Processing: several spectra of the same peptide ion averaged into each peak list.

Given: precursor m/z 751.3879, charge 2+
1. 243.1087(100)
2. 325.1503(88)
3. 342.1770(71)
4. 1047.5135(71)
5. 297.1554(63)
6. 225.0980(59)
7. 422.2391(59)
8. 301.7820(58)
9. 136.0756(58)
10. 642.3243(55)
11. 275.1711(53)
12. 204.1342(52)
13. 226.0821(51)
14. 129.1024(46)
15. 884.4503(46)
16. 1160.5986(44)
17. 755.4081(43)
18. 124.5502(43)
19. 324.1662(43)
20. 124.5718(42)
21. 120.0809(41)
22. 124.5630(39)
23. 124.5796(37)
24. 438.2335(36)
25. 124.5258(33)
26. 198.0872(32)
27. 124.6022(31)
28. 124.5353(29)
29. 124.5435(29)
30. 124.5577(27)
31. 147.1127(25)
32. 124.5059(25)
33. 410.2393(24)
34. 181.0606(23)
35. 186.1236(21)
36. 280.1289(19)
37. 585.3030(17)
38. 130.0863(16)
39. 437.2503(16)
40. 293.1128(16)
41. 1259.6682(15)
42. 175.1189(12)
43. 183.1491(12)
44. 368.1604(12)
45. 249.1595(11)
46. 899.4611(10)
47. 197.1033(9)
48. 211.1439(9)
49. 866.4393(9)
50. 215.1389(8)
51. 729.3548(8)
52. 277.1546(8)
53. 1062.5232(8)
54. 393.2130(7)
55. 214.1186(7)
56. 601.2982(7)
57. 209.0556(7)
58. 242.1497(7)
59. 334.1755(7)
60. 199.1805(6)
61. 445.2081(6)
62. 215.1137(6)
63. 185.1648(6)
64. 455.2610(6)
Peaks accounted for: 147.1127 y1 +K, 204.1342 y2 +G, 275.1711 y3 +A, 422.2391 y4 +F, 585.3030 y5 +Y, 642.3243 y6 +G, 755.4081 y7 +L, 884.4503 y8 +E, 1047.5135 y9 +Y, 1160.5986 y10 +L, 1259.6682 y11 +V, 243.1087 b2 +QN, 342.1770 b3 +V, 455.2610 b4 +L, 129.1024 y1-H2O, 130.0863 y1-NH3, 186.1236 y2-H2O, 866.4393 y8-H2O, 225.0980 b2-H2O, 226.0821 b2-NH3, 324.1662 b3-H2O, 325.1503 b3-NH3, 437.2503 b4-H2O, 438.2335 b4-NH3, 601.2982 b5-NH3, 729.3548 b6-H2O, 899.4611 b8-H2O, 1062.5232 b9-H2O, 215.1137 a2, 214.1186 int(NV), 249.1595 int(LY-CO), 277.1546 int(LY), 293.1128 int(YE), 334.1755 int(LGY), 368.1604 int(GYF), 120.0809 Imm-F, 136.0756 Imm-Y
Interpretation: QNVLYELGYFAGK
Probability correct: 99%
Chemical formula: C71H104N16O20; Calculated mass: 1500.7613 Da; Bond coverage: 11 of 12; Source protein: Uncharacterized protein YuaY (yuaY, Q9JMR6); Protein positions: 230-242; Order taken from the database: Q1-N2

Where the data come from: The biological source of the sample is Escherichia coli. Ions fragmented via HCD.